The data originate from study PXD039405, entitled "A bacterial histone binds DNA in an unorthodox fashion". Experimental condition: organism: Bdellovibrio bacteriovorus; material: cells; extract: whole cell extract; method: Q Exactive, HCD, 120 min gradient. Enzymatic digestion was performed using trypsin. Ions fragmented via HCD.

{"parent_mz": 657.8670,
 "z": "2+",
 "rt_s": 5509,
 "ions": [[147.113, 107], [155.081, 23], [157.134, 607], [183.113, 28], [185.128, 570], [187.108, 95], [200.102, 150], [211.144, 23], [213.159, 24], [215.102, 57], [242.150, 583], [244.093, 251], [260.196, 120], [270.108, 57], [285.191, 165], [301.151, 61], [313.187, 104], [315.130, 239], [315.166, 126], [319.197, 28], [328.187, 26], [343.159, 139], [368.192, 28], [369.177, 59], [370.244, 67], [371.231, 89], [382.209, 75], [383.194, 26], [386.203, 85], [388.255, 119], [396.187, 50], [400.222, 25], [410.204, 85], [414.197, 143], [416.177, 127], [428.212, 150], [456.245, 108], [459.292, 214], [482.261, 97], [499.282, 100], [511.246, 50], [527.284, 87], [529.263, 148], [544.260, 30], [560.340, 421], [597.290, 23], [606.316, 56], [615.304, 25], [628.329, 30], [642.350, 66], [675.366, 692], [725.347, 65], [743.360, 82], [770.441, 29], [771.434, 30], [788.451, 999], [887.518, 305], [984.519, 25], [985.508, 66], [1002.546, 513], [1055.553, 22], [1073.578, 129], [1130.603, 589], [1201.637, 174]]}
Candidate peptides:
1. LAGADVIDTAQIK [0.99]
Modifications: none; Precursor error: +0.3 ppm; Bonds covered: 12 of 12; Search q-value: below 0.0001; Protein's organism: Bdellovibrio bacteriovorus; Order taken from the database: none
Ions assigned: y1 at 147.113, a2 at 157.134, b2 at 185.128, int. DV-CO at 187.108, int. AQ at 200.102, int. VI at 213.159, int. DV at 215.102, b3 at 242.150, int. GAD at 244.093, y2 at 260.196, a4 at 285.191, int. TAQ at 301.151, b4 at 313.187, int. AGAD at 315.130, int. DVI at 328.187, int. GADV at 343.159, y3-H2O at 370.244, y3-NH3 at 371.231, y3 at 388.255, a5 at 400.222, b5-H2O at 410.204, int. DTAQ at 416.177, b5 at 428.212, y4 at 459.292, b6 at 527.284, y5 at 560.340, y6 at 675.366, y7-H2O at 770.441, y7 at 788.451, y8 at 887.518, y9 at 1002.546, y10 at 1073.578, y11 at 1130.603, y12 at 1201.637